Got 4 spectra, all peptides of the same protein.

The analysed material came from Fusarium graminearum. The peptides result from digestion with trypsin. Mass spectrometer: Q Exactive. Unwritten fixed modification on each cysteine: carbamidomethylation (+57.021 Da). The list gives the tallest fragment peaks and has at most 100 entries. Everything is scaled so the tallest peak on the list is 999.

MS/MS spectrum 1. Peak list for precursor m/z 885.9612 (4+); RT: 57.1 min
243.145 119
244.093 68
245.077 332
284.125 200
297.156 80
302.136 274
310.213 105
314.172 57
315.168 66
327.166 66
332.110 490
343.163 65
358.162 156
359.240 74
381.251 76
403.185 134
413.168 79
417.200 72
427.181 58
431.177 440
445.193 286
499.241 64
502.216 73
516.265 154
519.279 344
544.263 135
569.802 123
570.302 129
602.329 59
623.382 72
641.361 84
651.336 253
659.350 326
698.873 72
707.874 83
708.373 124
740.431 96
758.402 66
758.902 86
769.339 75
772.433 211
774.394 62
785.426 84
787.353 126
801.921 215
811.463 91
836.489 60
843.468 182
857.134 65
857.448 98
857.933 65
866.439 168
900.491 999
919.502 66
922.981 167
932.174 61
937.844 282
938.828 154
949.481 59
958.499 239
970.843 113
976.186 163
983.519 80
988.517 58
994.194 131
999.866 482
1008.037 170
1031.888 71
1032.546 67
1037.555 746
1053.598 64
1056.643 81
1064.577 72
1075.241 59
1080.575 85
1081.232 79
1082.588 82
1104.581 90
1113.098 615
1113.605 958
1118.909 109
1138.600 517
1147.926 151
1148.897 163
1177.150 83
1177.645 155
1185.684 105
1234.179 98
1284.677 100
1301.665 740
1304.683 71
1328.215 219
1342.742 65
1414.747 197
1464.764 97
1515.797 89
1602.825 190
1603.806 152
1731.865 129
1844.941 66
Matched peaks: {"int(NK)": 243.145, "int(NE)": 244.093, "int(DE)": 245.077, "b3-H2O": 284.125, "b3": 302.136, "int(PIV)": 310.213, "int(EIA)": 314.172, "int(SDE)": 332.110, "int(ADGV)": 343.163, "int(DEI)": 358.162, "y3": 359.240, "int(PIVA)": 381.251, "a4": 403.185, "b4-H2O": 413.168, "b4": 431.177, "int(SDEI)": 445.193, "a5": 516.265, "y10²⁺": 519.279, "b5": 544.263, "y11²⁺": 569.802, "y11²⁺ isotope": 570.302, "y5": 602.329, "int(PIVALE)": 623.382, "y12²⁺": 651.336, "y6": 659.350, "y13-H2O²⁺": 698.873, "y13²⁺": 707.874, "y13²⁺ isotope": 708.373, "y14²⁺": 758.402, "y14²⁺ isotope": 758.902, "b8-H2O": 769.339, "y7": 772.433, "b8": 787.353, "y15²⁺": 801.921, "y8": 843.468, "y16-NH3²⁺": 857.933, "y16²⁺": 866.439, "y9": 900.491, "y17²⁺": 922.981, "y27³⁺": 937.844, "y18-H2O²⁺": 949.481, "y18²⁺": 958.499, "y28³⁺": 976.186, "y29³⁺": 999.866, "y19²⁺": 1008.037, "y10": 1037.555, "y20²⁺": 1064.577, "y31³⁺": 1080.575, "y21-NH3²⁺": 1104.581, "y21²⁺": 1113.098, "y21²⁺ isotope": 1113.605, "y32³⁺": 1118.909, "y11": 1138.600, "y33³⁺": 1147.926, "y22²⁺": 1177.150, "y22²⁺ isotope": 1177.645, "y23²⁺": 1234.179, "y12": 1301.665, "y25²⁺": 1328.215, "y13": 1414.747, "y14": 1515.797, "y15": 1602.825, "y16": 1731.865, "y17": 1844.941}
Best candidate: VSDEIADGVSTNKPIVALESTIYTHGALGNELAR - 99%

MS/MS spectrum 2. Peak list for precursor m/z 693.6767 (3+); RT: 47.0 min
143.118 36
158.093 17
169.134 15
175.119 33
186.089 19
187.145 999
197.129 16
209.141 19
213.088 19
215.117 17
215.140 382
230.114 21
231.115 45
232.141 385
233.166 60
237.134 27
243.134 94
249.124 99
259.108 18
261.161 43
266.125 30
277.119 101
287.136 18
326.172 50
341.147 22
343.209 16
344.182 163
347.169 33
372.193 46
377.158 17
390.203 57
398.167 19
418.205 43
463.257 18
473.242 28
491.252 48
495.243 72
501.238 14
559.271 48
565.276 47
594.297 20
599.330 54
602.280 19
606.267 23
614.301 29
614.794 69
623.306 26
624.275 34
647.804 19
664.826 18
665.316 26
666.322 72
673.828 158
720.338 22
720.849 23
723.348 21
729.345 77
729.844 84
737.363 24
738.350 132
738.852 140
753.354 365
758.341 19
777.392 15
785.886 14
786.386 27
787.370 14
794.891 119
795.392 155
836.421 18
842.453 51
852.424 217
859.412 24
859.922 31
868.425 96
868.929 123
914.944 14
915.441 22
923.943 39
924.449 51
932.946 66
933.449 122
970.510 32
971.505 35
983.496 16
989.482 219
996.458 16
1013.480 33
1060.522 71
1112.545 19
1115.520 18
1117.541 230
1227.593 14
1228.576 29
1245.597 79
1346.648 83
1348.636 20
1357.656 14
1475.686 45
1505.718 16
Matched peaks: {"y1-NH3": 158.093, "y1": 175.119, "int(QG)": 186.089, "a2": 187.145, "b2-H2O": 197.129, "int(HV-CO)": 209.141, "y2-NH3": 215.117, "b2": 215.140, "int(TQ)": 230.114, "int(TF-H2O)": 231.115, "y2": 232.141, "int(FL-CO)": 233.166, "int(HV)": 237.134, "int(LE)": 243.134, "int(TF)": 249.124, "int(EF-H2O)": 259.108, "int(FL)": 261.161, "int(GAH)": 266.125, "int(EF)": 277.119, "int(TQG)": 287.136, "b3-H2O": 326.172, "b3": 344.182, "y3": 347.169, "int(LEF-H2O)": 372.193, "int(LEF)": 390.203, "y4": 418.205, "a4": 463.257, "b4-H2O": 473.242, "b4": 491.252, "y9²⁺": 495.243, "y11²⁺": 559.271, "y5": 565.276, "b11²⁺": 614.301, "y12-NH3²⁺": 614.794, "y12²⁺": 623.306, "y13-H2O²⁺": 664.826, "y13-NH3²⁺": 665.316, "y6": 666.322, "y13²⁺": 673.828, "y14-H2O²⁺": 729.345, "y14-H2O²⁺ isotope": 729.844, "y14²⁺": 738.350, "y14²⁺ isotope": 738.852, "y7": 753.354, "y15-H2O²⁺": 785.886, "y15-H2O²⁺ isotope": 786.386, "y15²⁺": 794.891, "y15²⁺ isotope": 795.392, "y8": 852.424, "y16-H2O²⁺": 859.412, "y16-H2O²⁺ isotope": 859.922, "y16²⁺": 868.425, "y16²⁺ isotope": 868.929, "b17-H2O²⁺": 915.441, "y17-H2O²⁺": 923.943, "b17²⁺": 924.449, "y17²⁺": 932.946, "y17²⁺ isotope": 933.449, "y9": 989.482, "y10": 1060.522, "y11": 1117.541, "b11": 1227.593, "y12-NH3": 1228.576, "y12": 1245.597, "y13": 1346.648, "y14": 1475.686}
Best candidate: TLEFLETQGAHVSTFADGR - 99%

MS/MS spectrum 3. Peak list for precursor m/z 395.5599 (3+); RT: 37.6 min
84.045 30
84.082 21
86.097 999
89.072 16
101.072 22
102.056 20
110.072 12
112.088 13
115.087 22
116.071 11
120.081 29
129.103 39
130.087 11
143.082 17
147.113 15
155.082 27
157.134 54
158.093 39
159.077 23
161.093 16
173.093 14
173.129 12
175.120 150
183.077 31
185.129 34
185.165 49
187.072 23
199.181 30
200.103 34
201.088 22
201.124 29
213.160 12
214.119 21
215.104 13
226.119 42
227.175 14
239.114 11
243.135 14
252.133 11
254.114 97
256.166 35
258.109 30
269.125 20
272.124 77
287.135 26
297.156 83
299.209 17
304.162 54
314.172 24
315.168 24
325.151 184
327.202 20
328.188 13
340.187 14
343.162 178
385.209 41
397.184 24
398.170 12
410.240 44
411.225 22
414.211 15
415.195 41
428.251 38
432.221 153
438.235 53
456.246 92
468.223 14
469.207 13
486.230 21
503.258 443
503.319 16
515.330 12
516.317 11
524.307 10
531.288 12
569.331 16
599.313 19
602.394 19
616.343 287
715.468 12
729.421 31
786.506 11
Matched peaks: {"imm. E-H2O": 84.045, "imm. L/I": 86.097, "imm. Q": 101.072, "a1": 102.056, "imm. R-NH3": 112.088, "int(AA-CO)": 115.087, "int(AA)": 143.082, "int(AI-CO)": 157.134, "y1-NH3": 158.093, "a2": 173.093, "y1": 175.120, "b2-H2O": 183.077, "int(AI)": 185.129, "int(II-CO)": 199.181, "int(AQ)": 200.103, "b2": 201.088, "int(AAA)": 214.119, "int(II)": 227.175, "y4²⁺": 252.133, "b3-H2O": 254.114, "int(AAI)": 256.166, "int(QE)": 258.109, "b3": 272.124, "y2-NH3": 287.135, "y2": 304.162, "a4": 315.168, "b4-H2O": 325.151, "int(AAAI)": 327.202, "b4": 343.162, "y3-H2O": 414.211, "y3-NH3": 415.195, "a5": 428.251, "y3": 432.221, "b5-H2O": 438.235, "b5": 456.246, "y4-NH3": 486.230, "y4": 503.258, "b6": 569.331, "y5-NH3": 599.313, "y5": 616.343, "y6": 729.421}
Best candidate: EAAAIILAQER - 99%
Probable second peptide in the scan: LVDAALVDLKK/3 at m/z 395.58, with y1 147.113, b2 213.160, b3 328.188, y4 503.319, y6 715.468, y7 786.506

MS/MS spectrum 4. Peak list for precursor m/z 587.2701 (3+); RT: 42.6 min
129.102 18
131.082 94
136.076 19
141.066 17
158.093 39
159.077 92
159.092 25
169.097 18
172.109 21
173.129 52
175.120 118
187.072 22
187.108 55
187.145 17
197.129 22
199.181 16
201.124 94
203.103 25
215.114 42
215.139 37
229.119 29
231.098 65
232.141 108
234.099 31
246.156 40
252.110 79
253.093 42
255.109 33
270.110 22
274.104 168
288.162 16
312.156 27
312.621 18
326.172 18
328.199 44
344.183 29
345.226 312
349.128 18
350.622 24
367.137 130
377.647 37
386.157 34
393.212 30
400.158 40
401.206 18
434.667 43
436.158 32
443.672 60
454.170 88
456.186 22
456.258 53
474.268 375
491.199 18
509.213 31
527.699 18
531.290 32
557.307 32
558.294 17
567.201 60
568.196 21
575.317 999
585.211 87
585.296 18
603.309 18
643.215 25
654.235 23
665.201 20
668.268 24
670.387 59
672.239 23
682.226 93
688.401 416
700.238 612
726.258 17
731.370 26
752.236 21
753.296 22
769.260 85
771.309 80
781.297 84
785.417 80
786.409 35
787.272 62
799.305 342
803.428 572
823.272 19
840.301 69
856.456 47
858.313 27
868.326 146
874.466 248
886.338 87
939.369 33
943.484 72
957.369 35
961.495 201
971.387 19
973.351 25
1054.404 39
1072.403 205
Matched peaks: {"int(SA-CO)": 131.082, "int(SA-H2O)": 141.066, "y1-NH3": 158.093, "int(SA)": 159.077, "int(VS-H2O)": 169.097, "y1": 175.120, "int(AD)": 187.072, "int(VS)": 187.108, "int(LT-CO)": 187.145, "int(LT-H2O)": 197.129, "int(DL-CO)": 201.124, "int(TE-CO)": 203.103, "y2-NH3": 215.114, "int(LT)": 215.139, "int(DL)": 229.119, "int(TE)": 231.098, "y2": 232.141, "b3-H2O": 234.099, "b3": 252.110, "int(HD)": 253.093, "int(SAD)": 274.104, "y5²⁺": 288.162, "int(LTE-H2O)": 326.172, "y3-NH3": 328.199, "int(LTE)": 344.183, "y3": 345.226, "b4-H2O": 349.128, "b7²⁺": 350.622, "b4": 367.137, "y7-H2O²⁺": 393.212, "b8²⁺": 400.158, "int(ADLT)": 401.206, "b9-H2O²⁺": 434.667, "b5-H2O": 436.158, "b9²⁺": 443.672, "b5": 454.170, "y4-H2O": 456.258, "y4": 474.268, "b11-H2O²⁺": 527.699, "y5-H2O": 557.307, "y5-NH3": 558.294, "b6-H2O": 567.201, "y5": 575.317, "b6": 585.211, "y6-H2O": 670.387, "a7": 672.239, "b7-H2O": 682.226, "y6": 688.401, "b7": 700.238, "a8": 771.309, "b8-H2O": 781.297, "y7-H2O": 785.417, "y7-NH3": 786.409, "b8": 799.305, "y7": 803.428, "y8-H2O": 856.456, "b9-H2O": 868.326, "y8": 874.466, "b9": 886.338, "b10-H2O": 939.369, "y9-H2O": 943.484, "b10": 957.369, "y9": 961.495, "b11": 1072.403}
Best candidate: GGHDSMDVSADLTELGR - 99%

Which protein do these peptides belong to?
Carbohydrate kinase PfkB domain-containing protein (FUG_LOCUS145566, A0A4U9F837, Gibberella zeae).

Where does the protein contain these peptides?
VSDEIADGVSTNKPIVALESTIYTHGALGNELAR (47-80), GGHDSMDVSADLTELGR (174-190), TLEFLETQGAHVSTFADGR (209-227), EAAAIILAQER (254-264).

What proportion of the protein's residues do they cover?
They cover 81 of 780 residues (10%).